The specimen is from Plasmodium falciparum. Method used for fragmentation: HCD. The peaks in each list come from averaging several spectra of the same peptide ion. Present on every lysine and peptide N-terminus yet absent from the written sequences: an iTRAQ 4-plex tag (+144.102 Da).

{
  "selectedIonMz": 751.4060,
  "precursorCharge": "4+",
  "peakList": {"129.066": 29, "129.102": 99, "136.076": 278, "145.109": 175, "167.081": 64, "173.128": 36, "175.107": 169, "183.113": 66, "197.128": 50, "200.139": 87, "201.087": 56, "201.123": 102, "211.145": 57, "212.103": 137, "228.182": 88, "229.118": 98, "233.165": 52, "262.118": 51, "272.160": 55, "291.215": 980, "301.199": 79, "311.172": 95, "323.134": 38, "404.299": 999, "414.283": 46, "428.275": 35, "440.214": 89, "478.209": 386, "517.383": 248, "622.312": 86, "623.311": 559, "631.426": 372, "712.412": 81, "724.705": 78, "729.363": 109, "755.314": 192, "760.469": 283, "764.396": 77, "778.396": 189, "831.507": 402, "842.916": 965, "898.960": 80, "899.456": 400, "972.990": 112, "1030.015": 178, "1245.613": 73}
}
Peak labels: 291.22 is y1, 404.30 is y2, 517.38 is y3, 631.43 is y4, 760.47 is y5, 831.51 is y6, 478.21 is b3, 755.31 is b5, 1245.61 is b8, 623.31 is b8(2+), 778.40 is b11(2+), 842.92 is b12(2+), 899.46 is b13(2+), 972.99 is b14(2+), 1030.02 is b15(2+), 201.09 is internal-AE, 201.12 is internal-VE-CO, 212.10 is internal-PN, 229.12 is internal-VE, 262.12 is internal-NF, 311.17 is internal-PNV, 440.21 is internal-PNVE, 136.08 is imm(Y), 145.11 is cleaved tag
Proposed peptide: SMDYNFAKPNVEIFNIAENLLK, secure
PTMs: only the fixed ones; Molecular formula: C129[13C]9H216N31[15N]3O38S; Calculated monoisotopic mass: 3001.5948 Da; Share of listed intensity explained: 83%; Cleavages seen: 14 of 21; Order not shown by the fragments: S1-D3, Y4-N5, F6-K8, P9-V11